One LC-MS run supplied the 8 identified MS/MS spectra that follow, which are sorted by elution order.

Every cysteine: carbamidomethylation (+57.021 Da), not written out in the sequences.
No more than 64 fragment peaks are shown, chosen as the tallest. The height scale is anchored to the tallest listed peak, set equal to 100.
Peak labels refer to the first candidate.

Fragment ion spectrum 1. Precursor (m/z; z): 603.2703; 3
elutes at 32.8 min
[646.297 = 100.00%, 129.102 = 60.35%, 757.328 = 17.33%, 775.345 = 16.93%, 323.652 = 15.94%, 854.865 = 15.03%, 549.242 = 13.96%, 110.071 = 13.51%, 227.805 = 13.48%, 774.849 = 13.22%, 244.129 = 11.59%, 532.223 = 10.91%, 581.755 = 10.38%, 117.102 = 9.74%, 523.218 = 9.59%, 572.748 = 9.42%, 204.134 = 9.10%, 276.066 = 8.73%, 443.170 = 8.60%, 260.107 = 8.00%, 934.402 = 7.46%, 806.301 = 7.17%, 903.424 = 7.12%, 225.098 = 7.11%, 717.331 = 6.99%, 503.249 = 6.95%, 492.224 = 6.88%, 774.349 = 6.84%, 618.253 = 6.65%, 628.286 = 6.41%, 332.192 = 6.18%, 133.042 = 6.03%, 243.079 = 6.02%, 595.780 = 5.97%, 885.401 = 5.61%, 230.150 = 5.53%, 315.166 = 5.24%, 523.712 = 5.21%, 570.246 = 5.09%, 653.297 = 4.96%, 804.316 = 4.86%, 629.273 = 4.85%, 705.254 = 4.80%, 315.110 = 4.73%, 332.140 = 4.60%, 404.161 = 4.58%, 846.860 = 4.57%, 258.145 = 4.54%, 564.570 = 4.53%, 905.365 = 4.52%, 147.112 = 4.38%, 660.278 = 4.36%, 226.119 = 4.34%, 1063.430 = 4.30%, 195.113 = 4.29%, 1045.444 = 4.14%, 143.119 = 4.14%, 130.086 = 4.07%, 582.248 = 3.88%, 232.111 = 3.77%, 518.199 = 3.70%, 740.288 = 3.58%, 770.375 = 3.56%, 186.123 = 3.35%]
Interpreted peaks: 147.112 (y1), 204.134 (y2), 332.192 (y3), 492.224 (y4), 549.242 (y5), 646.297 (y6), 323.652 (y6^2), 775.345 (y7), 903.424 (y8), 595.780 (y11^2), 653.297 (y12^2), 717.331 (y13^2), 774.849 (y14^2), 854.865 (y15^2), 570.246 (y15^3), 260.107 (b2), 618.253 (b5), 804.316 (b7), 905.365 (b8), 581.755 (b10^2), 129.102 (y1-H2O), 130.086 (y1-NH3), 186.123 (y2-H2O), 315.166 (y3-NH3), 532.223 (y5-NH3), 629.273 (y6-NH3), 757.328 (y7-H2O), 572.748 (b10-H2O^2), 232.111 (a2), 230.150 (internal TK), 244.129 (internal DK), 258.145 (internal KE), 276.066 (internal CD), 315.110 (internal PGC), 404.161 (internal CDK), 443.170 (internal PGCQ), 133.042 (Imm-C(cam))
Best candidate: VCDKDGETKEPGCQGK
Est. probability: 99%
Next best: none
Molecular formula: C71H118N22O29S2; Share of listed intensity explained: 73%; Cleavages seen: 14 of 15; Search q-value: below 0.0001; Precursor neutral mass: 1806.789 Da

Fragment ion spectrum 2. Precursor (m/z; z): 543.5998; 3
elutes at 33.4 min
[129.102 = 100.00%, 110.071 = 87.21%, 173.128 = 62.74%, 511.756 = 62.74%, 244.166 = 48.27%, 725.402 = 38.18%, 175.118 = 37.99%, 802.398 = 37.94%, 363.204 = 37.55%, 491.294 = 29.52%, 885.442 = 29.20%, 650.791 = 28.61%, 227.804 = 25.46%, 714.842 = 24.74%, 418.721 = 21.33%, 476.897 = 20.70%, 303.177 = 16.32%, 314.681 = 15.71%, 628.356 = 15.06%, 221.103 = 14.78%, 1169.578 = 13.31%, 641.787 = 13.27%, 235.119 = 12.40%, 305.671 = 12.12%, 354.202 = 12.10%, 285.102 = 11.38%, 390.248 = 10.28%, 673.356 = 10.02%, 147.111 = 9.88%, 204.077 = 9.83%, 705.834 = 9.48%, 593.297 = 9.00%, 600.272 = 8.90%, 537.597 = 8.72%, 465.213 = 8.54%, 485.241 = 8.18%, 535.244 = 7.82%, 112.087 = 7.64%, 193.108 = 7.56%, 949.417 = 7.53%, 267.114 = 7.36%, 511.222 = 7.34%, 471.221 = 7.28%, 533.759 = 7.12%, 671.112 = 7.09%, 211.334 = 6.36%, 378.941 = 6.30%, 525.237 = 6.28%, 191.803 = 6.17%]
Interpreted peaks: 175.118 (y1), 390.248 (y3), 491.294 (y4), 628.356 (y5), 314.681 (y5^2), 725.402 (y6), 363.204 (y6^2), 485.241 (y8^2), 600.272 (y10^2), 650.791 (y11^2), 714.842 (y12^2), 476.897 (y12^3), 305.671 (y5-H2O^2), 354.202 (y6-H2O^2), 418.721 (y7-H2O^2), 533.759 (y9-H2O^2), 641.787 (y11-H2O^2), 705.834 (y12-H2O^2), 173.128 (a2), 537.597 (p-H2O^3), 235.119 (internal PH), 465.213 (internal EPHT), 110.071 (Imm-H), 112.087 (Imm-R-NH3)
Best candidate: SLKTDDDEPHTSKR
Est. probability: 99%
Next best: none
Molecular formula: C66H109N21O27; Share of listed intensity explained: 53%; Cleavages seen: 9 of 13; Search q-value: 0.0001; Precursor neutral mass: 1627.778 Da

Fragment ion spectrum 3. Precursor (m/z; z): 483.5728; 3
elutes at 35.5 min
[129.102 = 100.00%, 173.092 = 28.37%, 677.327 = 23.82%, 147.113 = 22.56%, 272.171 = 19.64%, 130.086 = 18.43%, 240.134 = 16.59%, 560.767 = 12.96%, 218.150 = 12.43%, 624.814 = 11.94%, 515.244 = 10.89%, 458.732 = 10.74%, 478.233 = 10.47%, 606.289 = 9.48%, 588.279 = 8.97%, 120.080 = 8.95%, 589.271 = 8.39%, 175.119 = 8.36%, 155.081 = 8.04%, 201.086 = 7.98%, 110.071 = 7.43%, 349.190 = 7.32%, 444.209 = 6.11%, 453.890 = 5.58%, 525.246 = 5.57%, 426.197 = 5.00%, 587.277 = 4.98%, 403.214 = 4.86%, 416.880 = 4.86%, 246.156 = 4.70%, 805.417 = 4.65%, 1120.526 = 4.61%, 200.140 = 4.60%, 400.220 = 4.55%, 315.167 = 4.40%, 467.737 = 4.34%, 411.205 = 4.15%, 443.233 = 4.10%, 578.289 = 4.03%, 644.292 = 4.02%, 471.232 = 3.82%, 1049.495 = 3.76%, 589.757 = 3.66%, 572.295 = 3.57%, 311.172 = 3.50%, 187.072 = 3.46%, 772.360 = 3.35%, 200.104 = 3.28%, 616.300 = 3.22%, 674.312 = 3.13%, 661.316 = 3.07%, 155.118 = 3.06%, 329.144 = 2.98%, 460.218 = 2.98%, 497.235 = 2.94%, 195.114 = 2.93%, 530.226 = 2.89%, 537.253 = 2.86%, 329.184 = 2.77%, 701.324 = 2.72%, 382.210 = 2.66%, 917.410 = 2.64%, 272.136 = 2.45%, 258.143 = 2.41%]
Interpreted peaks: 147.113 (y1), 218.150 (y2), 349.190 (y3), 478.233 (y4), 606.289 (y5), 677.327 (y6), 805.417 (y7), 403.214 (y7^2), 467.737 (y8^2), 1049.495 (y9), 525.246 (y9^2), 1120.526 (y10), 560.767 (y10^2), 624.814 (y11^2), 416.880 (y11^3), 201.086 (b2), 329.184 (b3), 400.220 (b4), 515.244 (b5), 644.292 (b6), 129.102 (y1-H2O), 130.086 (y1-NH3), 200.140 (y2-H2O), 460.218 (y4-H2O), 588.279 (y5-H2O), 589.271 (y5-NH3), 458.732 (y8-H2O^2), 616.300 (y11-NH3^2), 311.172 (b3-H2O), 382.210 (b4-H2O), 497.235 (b5-H2O), 173.092 (a2), 187.072 (internal AD), 200.104 (internal AQ), 240.134 (internal EK-H2O), 258.143 (internal EK), 315.167 (internal KAD), 329.144 (internal AQE), 444.209 (internal EKAD)
Best candidate: AEKADEKAQEMAK
Est. probability: 99%
Next best: none
Molecular formula: C59H101N17O23S; Share of listed intensity explained: 77%; Cleavages seen: 11 of 12; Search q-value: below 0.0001; Precursor neutral mass: 1447.697 Da

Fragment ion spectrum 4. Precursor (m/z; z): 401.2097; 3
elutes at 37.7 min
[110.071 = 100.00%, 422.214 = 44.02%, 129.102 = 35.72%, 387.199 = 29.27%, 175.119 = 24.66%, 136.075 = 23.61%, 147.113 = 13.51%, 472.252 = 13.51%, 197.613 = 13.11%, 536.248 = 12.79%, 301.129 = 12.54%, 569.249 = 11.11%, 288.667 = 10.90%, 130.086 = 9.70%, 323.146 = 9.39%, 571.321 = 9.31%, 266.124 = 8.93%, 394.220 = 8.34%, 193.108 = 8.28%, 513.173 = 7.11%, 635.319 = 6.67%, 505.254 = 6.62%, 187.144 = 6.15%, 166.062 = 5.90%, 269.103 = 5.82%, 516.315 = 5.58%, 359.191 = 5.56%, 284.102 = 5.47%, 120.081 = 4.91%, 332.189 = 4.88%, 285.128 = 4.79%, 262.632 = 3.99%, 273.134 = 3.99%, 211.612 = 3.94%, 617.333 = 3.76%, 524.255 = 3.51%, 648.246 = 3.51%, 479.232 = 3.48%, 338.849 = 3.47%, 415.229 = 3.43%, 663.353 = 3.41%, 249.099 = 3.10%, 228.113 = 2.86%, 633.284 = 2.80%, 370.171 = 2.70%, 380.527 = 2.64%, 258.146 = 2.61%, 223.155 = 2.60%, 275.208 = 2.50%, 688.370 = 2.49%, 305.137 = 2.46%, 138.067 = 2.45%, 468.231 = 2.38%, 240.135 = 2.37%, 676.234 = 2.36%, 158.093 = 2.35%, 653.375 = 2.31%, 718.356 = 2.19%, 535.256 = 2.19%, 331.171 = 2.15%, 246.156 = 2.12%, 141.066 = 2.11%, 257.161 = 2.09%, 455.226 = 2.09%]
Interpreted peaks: 175.119 (y1), 246.156 (y2), 633.284 (y5), 257.161 (b2), 158.093 (y1-NH3), 240.135 (b2-NH3), 120.081 (b2-H2O^2), 505.254 (b9-H2O^2)
Best candidate: KQQLAEEEAR
Est. probability: 90%
Next best: none
Molecular formula: C49H84N16O19; Share of listed intensity explained: 9%; Cleavages seen: 4 of 9; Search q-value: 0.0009; Precursor neutral mass: 1200.607 Da

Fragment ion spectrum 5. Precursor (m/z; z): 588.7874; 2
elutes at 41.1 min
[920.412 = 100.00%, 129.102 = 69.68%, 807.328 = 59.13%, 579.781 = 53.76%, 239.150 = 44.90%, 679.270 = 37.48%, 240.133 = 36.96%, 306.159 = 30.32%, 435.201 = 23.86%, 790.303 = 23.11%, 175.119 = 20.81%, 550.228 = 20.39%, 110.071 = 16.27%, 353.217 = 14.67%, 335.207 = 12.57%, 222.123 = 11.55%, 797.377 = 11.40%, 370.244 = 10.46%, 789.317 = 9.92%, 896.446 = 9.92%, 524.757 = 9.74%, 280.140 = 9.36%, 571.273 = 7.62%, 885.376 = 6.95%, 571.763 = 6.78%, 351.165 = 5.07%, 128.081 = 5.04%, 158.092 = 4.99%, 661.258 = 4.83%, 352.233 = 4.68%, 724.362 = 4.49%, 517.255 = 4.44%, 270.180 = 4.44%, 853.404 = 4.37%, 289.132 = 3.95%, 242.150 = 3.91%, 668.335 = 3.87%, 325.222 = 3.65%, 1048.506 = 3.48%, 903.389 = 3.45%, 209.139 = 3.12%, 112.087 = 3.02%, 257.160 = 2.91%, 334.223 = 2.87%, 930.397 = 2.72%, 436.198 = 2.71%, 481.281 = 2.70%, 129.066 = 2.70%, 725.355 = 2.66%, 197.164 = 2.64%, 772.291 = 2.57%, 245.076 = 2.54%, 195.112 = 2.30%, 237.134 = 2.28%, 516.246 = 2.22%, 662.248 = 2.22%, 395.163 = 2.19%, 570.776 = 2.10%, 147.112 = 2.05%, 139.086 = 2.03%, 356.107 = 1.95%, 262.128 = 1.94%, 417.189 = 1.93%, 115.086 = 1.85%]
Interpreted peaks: 175.119 (y1), 306.159 (y2), 435.201 (y3), 550.228 (y4), 679.270 (y5), 807.328 (y6), 920.412 (y7), 1048.506 (y8), 524.757 (y8^2), 257.160 (b2), 370.244 (b3), 158.092 (y1-NH3), 289.132 (y2-NH3), 417.189 (y3-H2O), 661.258 (y5-H2O), 662.248 (y5-NH3), 789.317 (y6-H2O), 790.303 (y6-NH3), 395.163 (y6-H2O^2), 903.389 (y7-NH3), 516.246 (y8-NH3^2), 239.150 (b2-H2O), 240.133 (b2-NH3), 352.233 (b3-H2O), 353.217 (b3-NH3), 481.281 (b4-NH3), 724.362 (b6-H2O), 853.404 (b7-H2O), 579.781 (p-H2O^2), 242.150 (internal LQ), 245.076 (internal ED), 112.087 (Imm-R-NH3)
Best candidate: QKLQEDEMR
Est. probability: 99%
Next best: none
Molecular formula: C47H81N15O18S; Share of listed intensity explained: 71%; Cleavages seen: 8 of 8; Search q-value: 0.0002; Precursor neutral mass: 1175.560 Da

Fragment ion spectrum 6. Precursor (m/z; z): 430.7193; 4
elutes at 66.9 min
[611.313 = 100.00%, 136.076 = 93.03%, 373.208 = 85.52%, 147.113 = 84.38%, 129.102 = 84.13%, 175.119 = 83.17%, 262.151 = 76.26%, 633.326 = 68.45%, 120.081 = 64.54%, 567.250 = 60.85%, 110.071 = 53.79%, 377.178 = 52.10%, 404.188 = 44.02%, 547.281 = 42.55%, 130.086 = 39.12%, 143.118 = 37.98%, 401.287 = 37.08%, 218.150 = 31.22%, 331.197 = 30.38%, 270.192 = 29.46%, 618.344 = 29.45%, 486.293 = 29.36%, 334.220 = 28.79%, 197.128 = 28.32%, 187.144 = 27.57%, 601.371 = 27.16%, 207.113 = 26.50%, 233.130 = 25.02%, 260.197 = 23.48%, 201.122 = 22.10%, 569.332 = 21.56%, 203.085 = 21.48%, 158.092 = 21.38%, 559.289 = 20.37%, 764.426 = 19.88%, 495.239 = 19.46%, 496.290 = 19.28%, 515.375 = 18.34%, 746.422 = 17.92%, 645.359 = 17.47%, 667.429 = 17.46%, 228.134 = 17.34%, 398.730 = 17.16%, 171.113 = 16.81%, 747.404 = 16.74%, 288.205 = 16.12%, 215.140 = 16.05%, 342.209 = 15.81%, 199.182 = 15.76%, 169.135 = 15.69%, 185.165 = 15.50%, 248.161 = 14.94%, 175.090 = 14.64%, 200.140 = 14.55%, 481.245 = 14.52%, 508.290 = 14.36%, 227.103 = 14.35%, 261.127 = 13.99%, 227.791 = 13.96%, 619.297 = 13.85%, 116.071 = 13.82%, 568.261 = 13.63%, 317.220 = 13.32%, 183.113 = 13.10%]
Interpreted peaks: 175.119 (y1), 262.151 (y2), 377.178 (y3), 547.281 (y5), 495.239 (b9^2), 158.092 (y1-NH3), 110.071 (Imm-H), 136.076 (Imm-Y)
Best candidate: STHSGKIDYIAGLDSR
Est. probability: 90%
Next best: none
Molecular formula: C73H118N22O26; Share of listed intensity explained: 22%; Cleavages seen: 5 of 15; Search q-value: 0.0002; Precursor neutral mass: 1718.848 Da

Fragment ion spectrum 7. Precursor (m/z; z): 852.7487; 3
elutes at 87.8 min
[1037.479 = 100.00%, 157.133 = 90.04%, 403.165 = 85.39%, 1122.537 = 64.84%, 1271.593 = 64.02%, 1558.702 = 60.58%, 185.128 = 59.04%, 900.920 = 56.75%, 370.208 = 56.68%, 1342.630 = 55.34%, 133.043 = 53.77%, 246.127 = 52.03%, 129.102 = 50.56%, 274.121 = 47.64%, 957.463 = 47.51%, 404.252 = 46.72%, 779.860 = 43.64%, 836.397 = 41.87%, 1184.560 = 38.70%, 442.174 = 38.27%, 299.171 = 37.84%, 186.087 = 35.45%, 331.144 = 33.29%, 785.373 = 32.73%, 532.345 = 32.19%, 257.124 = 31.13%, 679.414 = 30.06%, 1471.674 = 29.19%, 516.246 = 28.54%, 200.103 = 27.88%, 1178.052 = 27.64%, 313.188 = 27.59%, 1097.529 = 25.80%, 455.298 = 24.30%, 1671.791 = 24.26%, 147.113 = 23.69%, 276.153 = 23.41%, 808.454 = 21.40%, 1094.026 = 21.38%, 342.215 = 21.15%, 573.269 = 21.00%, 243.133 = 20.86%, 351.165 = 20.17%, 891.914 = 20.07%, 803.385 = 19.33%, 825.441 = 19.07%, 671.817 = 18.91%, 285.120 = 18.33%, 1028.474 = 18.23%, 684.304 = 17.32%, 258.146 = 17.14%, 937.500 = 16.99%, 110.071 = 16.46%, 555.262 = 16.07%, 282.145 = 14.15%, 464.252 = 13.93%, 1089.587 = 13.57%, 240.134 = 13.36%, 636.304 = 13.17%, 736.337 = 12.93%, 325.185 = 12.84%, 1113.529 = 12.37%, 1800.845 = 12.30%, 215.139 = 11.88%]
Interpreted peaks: 147.113 (y1), 276.153 (y2), 404.252 (y3), 532.345 (y4), 679.414 (y5), 808.454 (y6), 937.500 (y7), 1097.529 (y8), 1184.560 (y9), 1271.593 (y10), 636.304 (y10^2), 1342.630 (y11), 671.817 (y11^2), 1471.674 (y12), 736.337 (y12^2), 1558.702 (y13), 779.860 (y13^2), 1671.791 (y14), 836.397 (y14^2), 1800.845 (y15), 900.920 (y15^2), 957.463 (y16^2), 1037.479 (y17^2), 1094.026 (y18^2), 1122.537 (y19^2), 185.128 (b2), 313.188 (b3), 370.208 (b4), 129.102 (y1-H2O), 258.146 (y2-H2O), 891.914 (y15-H2O^2), 1028.474 (y17-H2O^2), 1113.529 (y19-H2O^2), 1178.052 (y20-NH3^2), 157.133 (a2), 342.215 (a4), 186.087 (internal QG), 200.103 (internal AQ), 215.139 (internal LE-CO), 243.133 (internal LE), 246.127 (internal IC-CO), 257.124 (internal AQG), 274.121 (internal IC), 299.171 (internal QGI), 331.144 (internal GIC), 403.165 (internal CLE), 516.246 (internal ICLE), 133.043 (Imm-C(cam))
Best candidate: LAQGICLELSEASSCEEFKKEK
Est. probability: 99%
Next best: none
Molecular formula: C108H178N28O39S2; Share of listed intensity explained: 85%; Cleavages seen: 20 of 21; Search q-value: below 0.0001; Precursor neutral mass: 2555.224 Da

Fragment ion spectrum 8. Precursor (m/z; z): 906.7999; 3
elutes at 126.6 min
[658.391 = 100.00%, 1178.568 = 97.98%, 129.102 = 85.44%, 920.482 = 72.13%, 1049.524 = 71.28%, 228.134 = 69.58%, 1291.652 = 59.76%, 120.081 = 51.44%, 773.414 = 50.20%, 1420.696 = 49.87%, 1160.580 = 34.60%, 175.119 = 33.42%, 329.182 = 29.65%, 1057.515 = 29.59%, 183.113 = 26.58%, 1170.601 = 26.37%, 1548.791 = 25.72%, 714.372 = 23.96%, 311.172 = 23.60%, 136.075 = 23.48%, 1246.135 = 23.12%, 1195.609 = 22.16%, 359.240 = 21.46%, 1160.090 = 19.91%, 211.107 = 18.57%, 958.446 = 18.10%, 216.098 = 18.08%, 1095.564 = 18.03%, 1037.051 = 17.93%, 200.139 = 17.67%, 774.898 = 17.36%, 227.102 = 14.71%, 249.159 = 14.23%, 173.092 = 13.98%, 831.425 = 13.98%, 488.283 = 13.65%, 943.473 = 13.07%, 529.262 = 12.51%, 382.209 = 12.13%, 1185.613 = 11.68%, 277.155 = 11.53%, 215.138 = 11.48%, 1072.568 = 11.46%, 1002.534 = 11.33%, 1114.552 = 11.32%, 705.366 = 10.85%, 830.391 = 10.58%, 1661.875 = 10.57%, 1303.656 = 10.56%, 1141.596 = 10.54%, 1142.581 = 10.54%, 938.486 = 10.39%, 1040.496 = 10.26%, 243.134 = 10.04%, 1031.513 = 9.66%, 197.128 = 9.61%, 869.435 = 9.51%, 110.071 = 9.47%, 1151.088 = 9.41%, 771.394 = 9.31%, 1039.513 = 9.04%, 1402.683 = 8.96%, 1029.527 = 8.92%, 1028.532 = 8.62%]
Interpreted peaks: 175.119 (y1), 359.240 (y3), 488.283 (y4), 658.391 (y6), 773.414 (y7), 920.482 (y8), 1049.524 (y9), 1178.568 (y10), 1291.652 (y11), 1420.696 (y12), 1548.791 (y13), 774.898 (y13^2), 1661.875 (y14), 938.486 (y16^2), 1002.534 (y17^2), 1095.564 (y19^2), 1160.090 (y20^2), 1195.609 (y21^2), 1246.135 (y22^2), 228.134 (b2), 329.182 (b3), 529.262 (b5), 958.446 (b9), 1057.515 (b10), 1170.601 (b11), 714.372 (b13^2), 1031.513 (y9-H2O), 1402.683 (y12-H2O), 1151.088 (y20-H2O^2), 211.107 (b2-NH3), 311.172 (b3-H2O), 382.209 (b4-H2O), 1039.513 (b10-H2O), 1040.496 (b10-NH3), 705.366 (b13-H2O^2), 200.139 (a2), 1029.527 (a10), 173.092 (internal TA), 215.138 (internal EI-CO), 216.098 (internal NT), 243.134 (internal EI), 120.081 (Imm-F)
Best candidate: LNTAEDAKDVIKEIEEFDGLEALR
Est. probability: 99%
Next best: none
Molecular formula: C118H192N30O43; Share of listed intensity explained: 76%; Cleavages seen: 19 of 23; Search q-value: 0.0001; Precursor neutral mass: 2717.378 Da

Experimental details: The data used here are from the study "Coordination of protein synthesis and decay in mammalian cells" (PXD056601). The biological source of the sample is Mus musculus. Enzyme used for proteolysis: trypsin. Fragmentation: HCD; instrument: Orbitrap Exploris 480.